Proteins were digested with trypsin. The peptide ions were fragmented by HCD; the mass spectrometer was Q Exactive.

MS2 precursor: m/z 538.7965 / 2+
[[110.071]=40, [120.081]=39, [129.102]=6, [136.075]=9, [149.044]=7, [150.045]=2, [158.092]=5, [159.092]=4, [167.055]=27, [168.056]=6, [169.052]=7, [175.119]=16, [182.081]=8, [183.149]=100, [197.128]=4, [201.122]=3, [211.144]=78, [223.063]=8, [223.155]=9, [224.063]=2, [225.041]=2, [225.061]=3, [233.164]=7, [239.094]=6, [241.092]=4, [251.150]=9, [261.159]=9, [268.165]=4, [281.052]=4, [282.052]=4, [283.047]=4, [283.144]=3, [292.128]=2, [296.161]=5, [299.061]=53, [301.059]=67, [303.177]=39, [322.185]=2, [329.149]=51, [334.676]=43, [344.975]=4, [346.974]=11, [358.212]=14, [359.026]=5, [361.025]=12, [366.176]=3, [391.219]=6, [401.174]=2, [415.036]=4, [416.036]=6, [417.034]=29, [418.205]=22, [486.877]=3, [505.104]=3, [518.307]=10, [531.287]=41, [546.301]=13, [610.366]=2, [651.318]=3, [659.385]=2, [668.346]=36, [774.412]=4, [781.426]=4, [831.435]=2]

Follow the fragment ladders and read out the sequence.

The precursor at m/z 538.7965 with charge 2+ has a neutral mass of 1075.578 Da.

y series, reading in from the C-terminus, initial value water plus a proton (19.018):
y1 175.119: +156.101 = R
y ion 303.177: +128.058 = a gap (could be Q, or A + G, in either order)
y ion 418.205: +115.028 = D
y ion 531.287: +113.082 = L/I
y ion 668.346: +137.059 = H
y ion 781.426: +113.080 = L/I
MH+ exceeds the last y ion by 295.16, corresponding to residues not identified by this step

Start at 1.007 (a proton) and follow the b series from the N-terminus:
b ion 296.161: +295.154 = residues not identified by this step
b ion 546.301: +250.140 = a gap (could be H + L/I, in either order)
b ion 659.385: +113.084 = L/I
b ion 774.412: +115.027 = D
b ion 831.435: +57.023 = G
From: last b ion; to: whole peptide (MH+ - H2O); difference: 227.14 = a gap (could be A + R, or L/I + N, or Q + V, in either order)

b 831.435 plus y 175.119 differs from the neutral mass plus two protons by 71.04 = A

From these steps alone: (295.154 Da)LHLDGAR. Each L may be isoleucine.

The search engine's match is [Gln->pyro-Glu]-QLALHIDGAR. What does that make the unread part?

Gap 295.154 -> [Gln->pyro-Glu]-QLA (295.153)
The whole peptide comes to 1075.577 Da, against 1075.578 measured.

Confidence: firm
Fragment annotation:
y6^2 334.676
y5 531.287
Imm-H 110.071
y3 303.177
y6 668.346
y4 418.205
y1 175.119
b5 546.301
a5 518.307
y7^2 391.219
y1-NH3 158.092
b3 296.161
y7 781.426
a2 197.128
a3 268.165
b7 774.412
y6-NH3 651.318
internal HID 366.176
internal ALH 322.185
b6 659.385
y4-NH3 401.174
b8 831.435